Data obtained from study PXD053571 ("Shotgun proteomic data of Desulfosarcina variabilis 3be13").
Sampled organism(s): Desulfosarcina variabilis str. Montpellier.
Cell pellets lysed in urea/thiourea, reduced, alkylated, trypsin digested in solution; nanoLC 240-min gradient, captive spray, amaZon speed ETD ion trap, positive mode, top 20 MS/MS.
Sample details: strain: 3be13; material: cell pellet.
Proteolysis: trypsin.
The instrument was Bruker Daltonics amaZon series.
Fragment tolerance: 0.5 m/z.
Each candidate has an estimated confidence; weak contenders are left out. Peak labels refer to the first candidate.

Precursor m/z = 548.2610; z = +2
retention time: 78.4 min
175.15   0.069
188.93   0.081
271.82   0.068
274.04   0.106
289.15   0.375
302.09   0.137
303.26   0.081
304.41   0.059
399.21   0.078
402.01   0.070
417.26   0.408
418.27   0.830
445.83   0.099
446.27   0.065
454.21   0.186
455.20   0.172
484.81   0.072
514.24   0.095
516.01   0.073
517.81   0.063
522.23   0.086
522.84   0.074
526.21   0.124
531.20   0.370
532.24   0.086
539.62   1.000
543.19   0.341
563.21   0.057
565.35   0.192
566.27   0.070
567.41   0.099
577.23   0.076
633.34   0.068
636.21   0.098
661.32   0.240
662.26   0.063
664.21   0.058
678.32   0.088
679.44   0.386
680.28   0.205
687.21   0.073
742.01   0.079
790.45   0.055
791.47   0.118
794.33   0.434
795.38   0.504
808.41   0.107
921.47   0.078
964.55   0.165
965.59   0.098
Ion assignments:
y1: 175.15
y2: 289.15
y3: 418.27
y4: 565.35
y5: 679.44
y6: 794.33
y7(2+): 454.21
y8: 964.55
b2: 188.93
b3: 302.09
b4: 417.26
b5: 531.20
b6: 678.32
b8: 921.47
b4-18: 399.21
b5-17: 514.24
b7-17: 790.45
b6-17 or y5-18: 661.32
parent-18(2+): 539.62
b5 M+1: 532.24
y4 M+1: 566.27
y5 M+1: 680.28
y8 M+1: 965.59
Peptide call: MGIDNFENR
Certainty: 99%
Could also be: none close
PTMs: none; Calculated monoisotopic mass: 1094.4815 Da; From protein: Carbon monoxide dehydrogenase (cooS_3, A0A5K7ZYT8); Position in protein: 416-424; Order taken from the database: none